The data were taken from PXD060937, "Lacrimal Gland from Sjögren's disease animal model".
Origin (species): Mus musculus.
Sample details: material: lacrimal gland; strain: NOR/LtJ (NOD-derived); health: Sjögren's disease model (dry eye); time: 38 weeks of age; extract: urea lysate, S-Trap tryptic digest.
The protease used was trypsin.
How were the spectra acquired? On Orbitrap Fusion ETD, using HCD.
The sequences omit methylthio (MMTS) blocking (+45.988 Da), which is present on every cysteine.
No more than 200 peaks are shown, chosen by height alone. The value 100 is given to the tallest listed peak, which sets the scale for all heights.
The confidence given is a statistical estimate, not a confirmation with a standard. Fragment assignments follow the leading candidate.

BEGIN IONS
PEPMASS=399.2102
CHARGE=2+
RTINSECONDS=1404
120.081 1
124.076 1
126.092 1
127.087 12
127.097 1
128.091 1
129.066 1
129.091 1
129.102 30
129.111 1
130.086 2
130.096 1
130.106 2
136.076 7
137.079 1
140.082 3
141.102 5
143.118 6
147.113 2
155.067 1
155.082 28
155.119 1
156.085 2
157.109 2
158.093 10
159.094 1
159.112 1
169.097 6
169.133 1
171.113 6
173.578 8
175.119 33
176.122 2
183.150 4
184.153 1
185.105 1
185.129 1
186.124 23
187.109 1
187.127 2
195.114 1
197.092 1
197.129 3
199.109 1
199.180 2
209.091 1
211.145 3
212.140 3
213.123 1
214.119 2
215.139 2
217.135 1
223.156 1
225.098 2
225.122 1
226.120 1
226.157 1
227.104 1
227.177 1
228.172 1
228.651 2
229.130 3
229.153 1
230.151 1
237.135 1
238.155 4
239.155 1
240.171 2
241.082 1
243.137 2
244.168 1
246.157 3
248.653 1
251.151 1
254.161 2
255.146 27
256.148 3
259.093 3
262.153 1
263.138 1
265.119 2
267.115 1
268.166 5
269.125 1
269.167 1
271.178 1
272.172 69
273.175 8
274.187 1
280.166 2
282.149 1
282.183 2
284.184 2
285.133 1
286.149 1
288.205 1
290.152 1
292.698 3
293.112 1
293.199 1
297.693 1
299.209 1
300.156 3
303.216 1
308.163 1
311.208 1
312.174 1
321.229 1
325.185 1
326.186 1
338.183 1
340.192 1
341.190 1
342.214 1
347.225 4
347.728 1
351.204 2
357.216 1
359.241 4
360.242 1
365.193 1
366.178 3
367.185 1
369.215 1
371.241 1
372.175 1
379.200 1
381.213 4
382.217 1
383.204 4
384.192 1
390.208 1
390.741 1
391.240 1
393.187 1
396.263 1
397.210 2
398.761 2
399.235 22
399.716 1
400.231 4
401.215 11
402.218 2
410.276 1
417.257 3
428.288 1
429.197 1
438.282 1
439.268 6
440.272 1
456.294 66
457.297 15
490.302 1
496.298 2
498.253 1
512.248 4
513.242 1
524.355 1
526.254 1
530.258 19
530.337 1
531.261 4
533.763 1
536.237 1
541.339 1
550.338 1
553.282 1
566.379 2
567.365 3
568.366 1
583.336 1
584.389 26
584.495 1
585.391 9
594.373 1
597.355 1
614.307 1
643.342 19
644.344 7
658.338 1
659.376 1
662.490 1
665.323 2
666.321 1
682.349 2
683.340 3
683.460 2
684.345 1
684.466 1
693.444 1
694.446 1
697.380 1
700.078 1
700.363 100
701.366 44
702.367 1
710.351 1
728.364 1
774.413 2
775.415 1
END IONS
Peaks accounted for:
y1 175.12
y2 272.17
y3 401.22
y4 530.26
y5 643.34
y6 700.36
b2 155.08
b3 268.17
b4 397.21
b5 526.25
y1-H2O 157.11
y1-NH3 158.09
y2-H2O 254.16
y2-NH3 255.15
y3-H2O 383.20
y3-NH3 384.19
y4-H2O 512.25
y6-H2O 682.35
y6-NH3 683.34
b4-H2O 379.20
a2 127.09
a3 240.17
a4 369.22
a5 498.25
prec-H2O++ 390.21
int GL-CO 143.12
int GL 171.11
int EP-CO 199.11
int EP-H2O 209.09
int LE-CO 215.14
int LE-H2O 225.12
int EP 227.10
int EE-H2O 241.08
int LE 243.14
int EE 259.09
int GLE 300.16
int LEE 372.18
int GLEE 429.20
a2 M+1 128.09
b2 M+1 156.09
y1-NH3 M+1 159.09
y1 M+1 176.12
y2-NH3 M+1 256.15
b3 M+1 269.17
y2 M+1 273.18
y3 M+1 402.22
y4 M+1 531.26
y5 M+1 644.34
y6-NH3 M+1 684.35
y6 M+1 701.37
y6 M+2 702.37
Call: PGLEEPR, 99%
Modified residues: none; Formula: C34H56N10O12; Mass error: -2.6 ppm; Matched intensity: 54%; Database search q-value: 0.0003; Protein match: H-2 class I histocompatibility antigen, D-B alpha chain (H2-D1, P01899); Protein positions: 39-45; Stretches of unproven order: none